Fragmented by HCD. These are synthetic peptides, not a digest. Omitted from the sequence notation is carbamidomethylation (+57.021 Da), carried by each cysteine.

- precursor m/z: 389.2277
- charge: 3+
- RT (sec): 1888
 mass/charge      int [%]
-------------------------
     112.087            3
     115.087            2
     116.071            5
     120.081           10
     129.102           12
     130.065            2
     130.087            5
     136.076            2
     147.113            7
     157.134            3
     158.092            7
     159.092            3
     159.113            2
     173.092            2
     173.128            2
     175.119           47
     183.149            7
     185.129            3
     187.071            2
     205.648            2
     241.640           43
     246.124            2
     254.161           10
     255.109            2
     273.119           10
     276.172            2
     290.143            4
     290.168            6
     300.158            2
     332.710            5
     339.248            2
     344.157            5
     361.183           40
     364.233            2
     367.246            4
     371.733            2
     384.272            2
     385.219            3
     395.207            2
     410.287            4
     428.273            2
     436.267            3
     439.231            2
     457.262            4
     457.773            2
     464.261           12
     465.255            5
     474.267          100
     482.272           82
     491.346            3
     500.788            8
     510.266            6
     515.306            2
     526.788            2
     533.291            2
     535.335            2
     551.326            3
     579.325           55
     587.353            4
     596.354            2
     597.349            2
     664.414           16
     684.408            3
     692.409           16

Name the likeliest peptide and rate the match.
- PRLDPILADR (confident)

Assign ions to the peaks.
- y1, 175.119
- y2, 290.143
- y3, 361.183
- y4, 474.267
- y5, 587.353
- y6, 684.408
- b2, 254.161
- b3, 367.246
- b4, 482.272
- b4 2+, 241.640
- b5, 579.325
- b5 2+, 290.168
- b6, 692.409
- y1-NH3, 158.092
- y2-NH3, 273.119
- y3-NH3, 344.157
- b4-H2O, 464.261
- a3, 339.248
- a5, 551.326
- a6, 664.414
- int. LA-CO, 157.134
- int. LA, 185.129
- int. AD, 187.071
- int. LAD, 300.158
- int. RLD, 385.219
- imm(R-NH3), 112.087